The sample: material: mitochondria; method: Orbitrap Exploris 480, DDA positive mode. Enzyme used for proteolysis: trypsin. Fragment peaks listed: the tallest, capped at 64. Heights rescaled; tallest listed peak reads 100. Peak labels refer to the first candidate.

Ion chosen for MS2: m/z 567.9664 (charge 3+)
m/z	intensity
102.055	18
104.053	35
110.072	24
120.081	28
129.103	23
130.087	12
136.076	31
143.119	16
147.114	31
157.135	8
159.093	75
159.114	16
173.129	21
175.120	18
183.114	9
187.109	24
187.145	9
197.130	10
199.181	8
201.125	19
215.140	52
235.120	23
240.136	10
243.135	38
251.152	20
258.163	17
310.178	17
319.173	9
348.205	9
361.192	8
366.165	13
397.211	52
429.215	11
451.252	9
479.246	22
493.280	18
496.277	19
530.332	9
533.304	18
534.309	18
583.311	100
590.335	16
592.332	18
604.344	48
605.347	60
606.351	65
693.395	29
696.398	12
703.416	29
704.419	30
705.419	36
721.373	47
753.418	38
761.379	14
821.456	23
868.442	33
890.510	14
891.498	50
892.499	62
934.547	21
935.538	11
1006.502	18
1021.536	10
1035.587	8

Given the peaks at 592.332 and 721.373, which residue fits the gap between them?
The spacing comes out at 129.041. That corresponds to glutamate (E), residue mass 129.043.

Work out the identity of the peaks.
147.11 is y1, 310.18 is y2, 397.21 is y3, 496.28 is y4, 583.31 is y5, 696.40 is y6, 753.42 is y7, 868.44 is y8, 366.17 is b3, 479.25 is b4, 592.33 is b5, 721.37 is b6, 361.19 is b6 2+, 1006.50 is b9, 129.10 is y1-H2O, 130.09 is y1-NH3, 451.25 is a4, 348.21 is internal-PHL, 493.28 is internal-HLIE, 590.34 is internal-PHLIE, 703.42 is internal-PHLIEL, 102.06 is imm(E), 104.05 is imm(M), 110.07 is imm(H), 136.08 is imm(Y)

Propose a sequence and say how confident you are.
MPHLIELDGLSVSYK
Match confidence: 99%